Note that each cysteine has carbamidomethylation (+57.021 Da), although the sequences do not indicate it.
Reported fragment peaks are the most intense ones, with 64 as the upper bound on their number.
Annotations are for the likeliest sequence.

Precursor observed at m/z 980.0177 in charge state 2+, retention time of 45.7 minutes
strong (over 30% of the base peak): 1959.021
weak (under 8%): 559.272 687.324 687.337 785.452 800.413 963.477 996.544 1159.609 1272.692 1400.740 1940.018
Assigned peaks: 559.27: b5, 785.45: y7, 800.41: b7, 963.48: b8, 996.54: y9, 1159.61: y10, 1272.69: y11, 1400.74: y12, 1959.02: prec
Peptide matches: {"SKDEVQLYPNPVSDVLR": "probable, 90%"}
Modifications: none; Elemental formula: C86H139N23O29; Error: +5.1 ppm; Cleavages seen: 5 of 16; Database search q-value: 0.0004; Cleavage: one end was not made by the enzyme

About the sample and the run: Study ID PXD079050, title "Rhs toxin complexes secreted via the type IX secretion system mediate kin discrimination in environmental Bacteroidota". Material from Chryseobacterium nematophagum was analysed. Conditions of this sample: material: culture supernatant (secreted proteins); genotype: wild type; time: overnight culture; extract: TCA precipitation. Cleavage enzyme: trypsin. Instrument = timsTOF HT.